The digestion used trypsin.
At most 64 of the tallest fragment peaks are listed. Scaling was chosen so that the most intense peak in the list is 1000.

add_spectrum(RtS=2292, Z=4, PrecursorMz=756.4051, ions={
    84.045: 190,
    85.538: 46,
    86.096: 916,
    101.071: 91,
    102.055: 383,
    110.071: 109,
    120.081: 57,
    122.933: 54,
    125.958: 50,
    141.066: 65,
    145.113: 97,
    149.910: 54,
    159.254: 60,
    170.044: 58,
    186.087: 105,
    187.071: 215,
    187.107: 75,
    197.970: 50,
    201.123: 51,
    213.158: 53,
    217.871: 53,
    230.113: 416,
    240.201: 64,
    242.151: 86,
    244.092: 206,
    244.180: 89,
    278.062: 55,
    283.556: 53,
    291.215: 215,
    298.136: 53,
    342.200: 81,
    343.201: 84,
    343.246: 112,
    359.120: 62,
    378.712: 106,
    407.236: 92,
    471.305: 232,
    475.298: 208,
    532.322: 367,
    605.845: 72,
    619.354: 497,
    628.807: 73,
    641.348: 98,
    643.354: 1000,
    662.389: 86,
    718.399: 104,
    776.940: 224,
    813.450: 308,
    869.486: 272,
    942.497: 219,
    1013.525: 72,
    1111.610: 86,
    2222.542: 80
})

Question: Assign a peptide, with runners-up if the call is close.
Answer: {"(+144.10)-VVQGDIGEANEDVTQIVEILHSGPSK(+144.10)": "99%"}

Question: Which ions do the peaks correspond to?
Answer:
84.045  Imm-E-H2O
86.096  Imm-L/I
101.071  Imm-Q
102.055  Imm-E
110.071  Imm-H
186.087  internal QG
187.071  internal GE
201.123  internal VT
213.158  internal IV
230.113  internal TQ
242.151  internal QI
244.092  internal NE
244.180  b1
291.215  y1
342.200  internal IVE
343.246  b2
359.120  internal NED
378.712  y6++
471.305  b3
475.298  y3
532.322  y4
605.845  y10++
619.354  y5
643.354  b5
662.389  y11++
776.940  y13++
813.450  b7
869.486  y7
942.497  b8
1013.525  b9
1111.610  y9

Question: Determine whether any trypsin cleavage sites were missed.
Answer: Zero missed sites.